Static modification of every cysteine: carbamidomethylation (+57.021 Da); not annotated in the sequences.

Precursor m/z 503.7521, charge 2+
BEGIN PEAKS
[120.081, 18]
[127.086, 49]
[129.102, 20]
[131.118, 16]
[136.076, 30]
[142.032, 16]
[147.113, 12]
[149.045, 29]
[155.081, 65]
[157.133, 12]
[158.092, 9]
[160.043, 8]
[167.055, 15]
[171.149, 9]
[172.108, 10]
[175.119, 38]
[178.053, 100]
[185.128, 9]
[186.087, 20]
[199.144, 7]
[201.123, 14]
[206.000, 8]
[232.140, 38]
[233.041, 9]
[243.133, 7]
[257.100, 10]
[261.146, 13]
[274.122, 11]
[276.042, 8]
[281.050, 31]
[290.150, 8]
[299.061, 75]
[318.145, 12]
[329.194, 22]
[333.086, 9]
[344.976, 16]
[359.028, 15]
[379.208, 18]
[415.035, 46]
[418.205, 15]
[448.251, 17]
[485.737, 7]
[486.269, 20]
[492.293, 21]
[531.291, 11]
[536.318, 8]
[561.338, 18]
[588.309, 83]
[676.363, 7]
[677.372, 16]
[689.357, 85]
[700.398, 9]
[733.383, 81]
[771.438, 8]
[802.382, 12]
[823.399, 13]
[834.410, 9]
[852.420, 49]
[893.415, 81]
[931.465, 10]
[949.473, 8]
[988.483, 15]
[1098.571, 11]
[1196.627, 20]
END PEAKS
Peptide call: GPYTGIADGR
Conf.: high
Molecular formula: C43H67N13O15
Calculated monoisotopic mass: 1005.4880 Da
Error: +1.7 ppm
Backbone bonds with an ion: 8 of 9
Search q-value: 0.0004
Peaks accounted for: 175.119 is y1 | 232.140 is y2 | 418.205 is y4 | 531.291 is y5 | 588.309 is y6 | 689.357 is y7 | 852.420 is y8 | 949.473 is y9 | 155.081 is b2 | 318.145 is b3 | 158.092 is y1-NH3 | 834.410 is y8-H2O | 931.465 is y9-H2O | 127.086 is a2 | 290.150 is a3 | 136.076 is Y immonium

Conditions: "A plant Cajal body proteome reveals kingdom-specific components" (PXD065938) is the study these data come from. Species sampled: Nicotiana benthamiana. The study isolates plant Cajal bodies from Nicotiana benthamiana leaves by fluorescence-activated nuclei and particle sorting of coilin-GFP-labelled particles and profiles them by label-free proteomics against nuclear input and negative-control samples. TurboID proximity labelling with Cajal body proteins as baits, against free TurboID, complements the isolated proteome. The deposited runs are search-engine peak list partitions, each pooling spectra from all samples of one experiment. Recorded for this sample: material: leaf nuclear fractions and isolated Cajal bodies; extract: fluorescence-activated sorted nuclei and particles, crosslink reversed; method: label-free, Orbitrap Exploris 480, top20 HCD; pooled peak list. Enzyme: trypsin. Note that fragments of known charge are reported as if singly charged.